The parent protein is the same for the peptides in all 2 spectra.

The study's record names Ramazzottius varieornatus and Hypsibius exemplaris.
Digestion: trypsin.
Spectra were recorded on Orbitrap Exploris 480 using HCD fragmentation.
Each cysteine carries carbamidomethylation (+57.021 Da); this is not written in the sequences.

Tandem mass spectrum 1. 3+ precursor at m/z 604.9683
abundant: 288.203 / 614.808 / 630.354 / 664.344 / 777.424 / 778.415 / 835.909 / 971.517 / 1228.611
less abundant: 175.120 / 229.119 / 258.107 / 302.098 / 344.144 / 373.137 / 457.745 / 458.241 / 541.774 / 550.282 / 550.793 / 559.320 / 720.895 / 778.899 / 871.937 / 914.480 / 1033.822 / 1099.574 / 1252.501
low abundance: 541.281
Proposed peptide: AADDLVEQGHFAAAEIR [0.99]
Peak annotations: y12^2 664.344; y7 777.424; y9 971.517; y15^2 835.909; y6 630.354; y11^2 614.808; y11 1228.611; y2 288.203; b4 373.137; y10 1099.574; y10^2 550.282; internal DDL 344.144; y5 559.320; y10-NH3^2 541.774; y8 914.480; internal ADD 302.098; internal DL 229.119; y1 175.120; b3 258.107; y13^2 720.895; y8^2 457.745; y10-H2O^2 541.281

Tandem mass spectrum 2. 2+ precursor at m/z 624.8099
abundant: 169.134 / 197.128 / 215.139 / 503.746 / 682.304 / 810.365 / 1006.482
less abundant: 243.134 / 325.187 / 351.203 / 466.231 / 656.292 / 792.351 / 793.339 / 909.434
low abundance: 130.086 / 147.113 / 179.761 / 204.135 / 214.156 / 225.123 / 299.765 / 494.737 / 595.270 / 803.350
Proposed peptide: ELPVQSEDFGK [0.99]
Peak annotations: a2 215.139; y9^2 503.746; internal PV-CO 169.134; y9 1006.482; y7 810.365; internal PV 197.128; y6 682.304; y7-NH3 793.339; y8 909.434; y3 351.203; internal PVQ 325.187; y7-H2O 792.351; b2 243.134; internal PVQSED 656.292; y4 466.231; y2 204.135; y5 595.270; y1 147.113; y9-H2O^2 494.737; y1-NH3 130.086; b2-H2O 225.123

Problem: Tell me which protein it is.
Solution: Spectrin alpha chain (BV898_12494, A0A1W0WDM2, Hypsibius exemplaris).